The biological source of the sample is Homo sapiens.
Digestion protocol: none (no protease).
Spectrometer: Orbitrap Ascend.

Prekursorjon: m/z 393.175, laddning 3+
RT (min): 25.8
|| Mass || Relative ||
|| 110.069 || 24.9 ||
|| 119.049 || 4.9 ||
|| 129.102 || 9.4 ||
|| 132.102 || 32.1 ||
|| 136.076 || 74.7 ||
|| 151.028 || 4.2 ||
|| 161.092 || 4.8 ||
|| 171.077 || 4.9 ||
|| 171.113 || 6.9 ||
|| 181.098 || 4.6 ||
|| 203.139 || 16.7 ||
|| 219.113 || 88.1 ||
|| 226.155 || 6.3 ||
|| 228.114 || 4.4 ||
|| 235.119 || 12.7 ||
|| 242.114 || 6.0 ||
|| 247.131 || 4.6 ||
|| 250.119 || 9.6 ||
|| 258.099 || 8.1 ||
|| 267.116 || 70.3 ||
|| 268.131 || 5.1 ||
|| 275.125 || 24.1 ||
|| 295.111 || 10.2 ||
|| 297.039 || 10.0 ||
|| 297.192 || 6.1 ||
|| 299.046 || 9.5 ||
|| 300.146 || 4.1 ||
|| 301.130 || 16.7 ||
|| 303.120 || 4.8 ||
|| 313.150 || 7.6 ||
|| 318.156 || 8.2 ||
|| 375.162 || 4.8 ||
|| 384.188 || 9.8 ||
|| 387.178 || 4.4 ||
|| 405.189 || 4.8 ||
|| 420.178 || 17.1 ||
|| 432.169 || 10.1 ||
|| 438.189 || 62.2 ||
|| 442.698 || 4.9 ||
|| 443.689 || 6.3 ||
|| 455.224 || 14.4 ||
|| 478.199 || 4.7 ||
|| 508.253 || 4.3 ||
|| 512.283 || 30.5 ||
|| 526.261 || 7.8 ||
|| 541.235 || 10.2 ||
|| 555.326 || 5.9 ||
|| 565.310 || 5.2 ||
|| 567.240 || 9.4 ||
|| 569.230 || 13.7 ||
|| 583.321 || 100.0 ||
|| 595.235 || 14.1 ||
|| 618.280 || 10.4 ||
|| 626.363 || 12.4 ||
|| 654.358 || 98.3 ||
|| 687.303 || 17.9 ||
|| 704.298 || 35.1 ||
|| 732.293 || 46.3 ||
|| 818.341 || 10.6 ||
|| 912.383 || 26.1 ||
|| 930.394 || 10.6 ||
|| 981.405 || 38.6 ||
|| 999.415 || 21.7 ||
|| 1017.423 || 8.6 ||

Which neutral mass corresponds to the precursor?
Take the m/z, subtract 1.00728, multiply what remains by 3, and you get 1176.503 Da.

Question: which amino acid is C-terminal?
Alanine, A.

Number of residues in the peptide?
10 amino acid residues.

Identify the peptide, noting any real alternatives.
1) YMYHHPTSAA: secure

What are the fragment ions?
imm(Y) = 136.076, a2 = 267.116, internal-YHH = 438.189, b5 = 732.293, a5 = 704.298, b7-H2O = 912.383, imm(H) = 110.069, b8-H2O = 999.415, b4 = 595.235, internal-MYHH = 569.230, b7 = 930.394, b2 = 295.111, internal-MYH = 432.169, a4 = 567.240, b8 = 1017.423, y2 = 161.092

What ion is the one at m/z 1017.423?
You are looking at b8 at m/z 1017.423, which corresponds to the first 8 residues (YMYHHPTS), charge 1+.

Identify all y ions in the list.
y2.